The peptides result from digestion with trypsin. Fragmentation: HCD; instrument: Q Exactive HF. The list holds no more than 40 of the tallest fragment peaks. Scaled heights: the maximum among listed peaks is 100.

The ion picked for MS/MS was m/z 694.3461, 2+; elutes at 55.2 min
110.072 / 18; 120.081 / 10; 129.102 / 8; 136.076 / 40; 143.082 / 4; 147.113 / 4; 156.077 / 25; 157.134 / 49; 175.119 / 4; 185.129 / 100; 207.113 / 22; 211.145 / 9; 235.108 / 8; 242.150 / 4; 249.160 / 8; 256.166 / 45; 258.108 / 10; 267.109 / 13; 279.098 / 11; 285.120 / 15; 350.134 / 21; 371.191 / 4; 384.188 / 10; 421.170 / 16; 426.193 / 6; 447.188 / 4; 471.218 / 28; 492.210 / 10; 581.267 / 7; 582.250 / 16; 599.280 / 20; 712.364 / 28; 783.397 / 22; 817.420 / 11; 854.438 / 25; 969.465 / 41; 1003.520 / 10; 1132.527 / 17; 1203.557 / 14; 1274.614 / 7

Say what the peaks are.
{"imm(H)": 110.072, "imm(Y)": 136.076, "internal-AA": 143.082, "y1": 156.077, "a2": 157.134, "b2": 185.129, "internal-AY-CO": 207.113, "internal-AY": 235.108, "internal-LQ": 242.150, "b3": 256.166, "internal-DAA": 258.108, "y2-H2O": 267.109, "internal-YD": 279.098, "y2": 285.120, "internal-AYD": 350.134, "internal-DAAL": 371.191, "y3": 384.188, "internal-AAYD": 421.170, "y4": 471.218, "y5-H2O": 581.267, "y5-NH3": 582.250, "y5": 599.280, "y6": 712.364, "y7": 783.397, "y8": 854.438, "y9": 969.465, "y10": 1132.527, "y11": 1203.557}

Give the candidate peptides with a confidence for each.
IAAYDAALQSVEH
Assignment confidence: high, 99%

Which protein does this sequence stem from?
peptidylprolyl isomerase (zda, Q7K3D4), residues 266 to 278.

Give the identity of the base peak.
m/z 185.129 is identified as b2, representing the first 2 residues (IA), charge 1+.